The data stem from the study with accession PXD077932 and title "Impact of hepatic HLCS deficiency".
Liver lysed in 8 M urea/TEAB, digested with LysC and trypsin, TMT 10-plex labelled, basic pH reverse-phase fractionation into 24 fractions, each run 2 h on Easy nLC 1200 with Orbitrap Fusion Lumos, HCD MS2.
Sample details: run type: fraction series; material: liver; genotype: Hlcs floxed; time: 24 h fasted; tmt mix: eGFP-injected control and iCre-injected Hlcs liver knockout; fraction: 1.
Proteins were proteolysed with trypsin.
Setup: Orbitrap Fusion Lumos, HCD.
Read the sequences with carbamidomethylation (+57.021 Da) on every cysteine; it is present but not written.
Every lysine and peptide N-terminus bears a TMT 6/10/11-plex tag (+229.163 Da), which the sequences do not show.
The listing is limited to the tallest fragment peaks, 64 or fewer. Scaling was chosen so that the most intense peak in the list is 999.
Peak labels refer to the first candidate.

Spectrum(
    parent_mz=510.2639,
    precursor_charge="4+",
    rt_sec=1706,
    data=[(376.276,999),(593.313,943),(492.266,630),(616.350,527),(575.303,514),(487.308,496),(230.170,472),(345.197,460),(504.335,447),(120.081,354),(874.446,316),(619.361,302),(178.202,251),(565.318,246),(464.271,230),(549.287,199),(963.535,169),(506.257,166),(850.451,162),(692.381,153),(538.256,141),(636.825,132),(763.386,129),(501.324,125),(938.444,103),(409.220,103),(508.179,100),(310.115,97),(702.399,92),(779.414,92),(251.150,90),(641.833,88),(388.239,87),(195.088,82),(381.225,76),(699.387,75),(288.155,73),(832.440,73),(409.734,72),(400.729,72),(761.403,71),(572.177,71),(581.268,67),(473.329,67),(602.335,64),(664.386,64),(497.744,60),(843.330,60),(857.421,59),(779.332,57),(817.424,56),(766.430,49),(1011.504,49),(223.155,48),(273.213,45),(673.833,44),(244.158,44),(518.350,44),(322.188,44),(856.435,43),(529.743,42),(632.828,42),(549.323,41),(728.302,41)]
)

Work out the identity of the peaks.
376.276 = y_1, 593.313 = b_3, 492.266 = b_2, 575.303 = b_3-H2O, 487.308 = y_2-NH3, 230.170 = cleaved tag, 345.197 = b_1, 504.335 = y_2, 120.081 = F immonium, 874.446 = y_6-CH4SO, 619.361 = y_3, 565.318 = a_3, 464.271 = a_2, 963.535 = b_7, 506.257 = y_7-CH4SO 2+, 850.451 = b_6, 692.381 = b_4, 538.256 = y_7 2+, 636.825 = b_10 2+, 938.444 = y_6, 409.220 = int SALH, 310.115 = int HGD, 702.399 = y_4-CH4SO, 779.414 = b_5, 251.150 = int LH, 641.833 = y_10-CH4SO 2+, 195.088 = int HG, 288.155 = int TVS, 832.440 = b_6-H2O, 761.403 = b_5-H2O, 602.335 = y_3-NH3, 664.386 = a_4, 817.424 = y_5-CH4SO, 1011.504 = y_7-CH4SO, 223.155 = int LH-CO, 673.833 = y_10 2+, 244.158 = y_2-NH3 2+, 322.188 = int ALH, 529.743 = y_7-NH3 2+

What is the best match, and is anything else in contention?
DFTVSALHGDM[+15.9949]DQK 0.99

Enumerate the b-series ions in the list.
b1, b2, b3, b4, b5, b6, b7 and b10.

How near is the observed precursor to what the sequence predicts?
Calc. m/z 510.2633, error +1.1 ppm.

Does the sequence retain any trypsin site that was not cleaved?
Missed sites: 0.